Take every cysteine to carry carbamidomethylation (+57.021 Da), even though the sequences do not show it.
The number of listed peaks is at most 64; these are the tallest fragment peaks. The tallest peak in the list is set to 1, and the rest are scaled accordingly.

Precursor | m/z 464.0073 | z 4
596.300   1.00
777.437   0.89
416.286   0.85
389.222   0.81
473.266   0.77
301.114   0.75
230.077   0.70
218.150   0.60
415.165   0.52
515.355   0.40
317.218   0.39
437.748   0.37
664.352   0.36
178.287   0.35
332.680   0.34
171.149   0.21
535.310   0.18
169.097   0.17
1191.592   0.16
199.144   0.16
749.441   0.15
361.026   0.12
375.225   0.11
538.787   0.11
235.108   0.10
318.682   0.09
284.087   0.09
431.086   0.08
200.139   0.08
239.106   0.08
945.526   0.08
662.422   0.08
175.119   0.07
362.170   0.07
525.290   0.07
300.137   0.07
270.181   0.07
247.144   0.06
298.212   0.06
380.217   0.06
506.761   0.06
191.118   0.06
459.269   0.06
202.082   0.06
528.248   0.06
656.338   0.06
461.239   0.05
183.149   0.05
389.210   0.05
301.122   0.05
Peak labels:
- 218.15: y2
- 317.22: y3
- 416.29: y4
- 515.36: y5
- 662.42: y6
- 535.31: b4
- 664.35: b5
- 332.68: b5²⁺
- 777.44: b6
- 389.22: b6²⁺
- 437.75: b7²⁺
- 945.53: b8
- 473.27: b8²⁺
- 538.79: b9²⁺
- 1191.59: b10
- 596.30: b10²⁺
- 200.14: y2-H2O
- 191.12: b3-NH3²⁺
- 380.22: b6-H2O²⁺
- 749.44: a6
- 169.10: internal PA
- 171.15: internal VV-CO
- 199.14: internal VV
- 247.14: internal FV
- 270.18: internal VVA
- 298.21: internal VVV
- 300.14: internal PAM
- 362.17: internal DFV
- 415.17: internal PAMD
- 461.24: internal DFVV
First choice: LRQHELPAMDFVVVAK
Probability: 0.99
Mods: none
Molecular formula: C84H137N23O22S
Explained intensity: 75%
Bonds covered: 11 of 15
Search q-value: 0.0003
Protein's organism: Escherichia coli
Neutral mass: 1852.000 Da
Residues the ladder does not order: L1-H4, A15-K16

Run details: The specimen is from Escherichia coli. The study develops and validates false-discovery-rate estimation for protein-protein interactions identified by crosslinking mass spectrometry in E. coli. In this dataset, complexes affinity-purified from E. coli K12 strains with endogenously SPA-tagged RpoB, NusG or YacL were crosslinked with the photoactivatable crosslinker sulfo-SDA. Crosslinked peptides were separated by size exclusion and acquired per fraction in duplicate injections to map the binding site of YacL on RNA polymerase. Sample details: run type: fraction series; strain: K12; material: affinity pull-down eluate from cell lysate; genotype: SPA-tagged yacL; treatment: anti-FLAG pull-down, bait YacL; extract: sulfo-SDA crosslinked tryptic peptides, peptide size exclusion fraction; fraction: SEC fraction 08. Enzymatic digestion was performed using trypsin. MS/MS acquired on Orbitrap Fusion Lumos.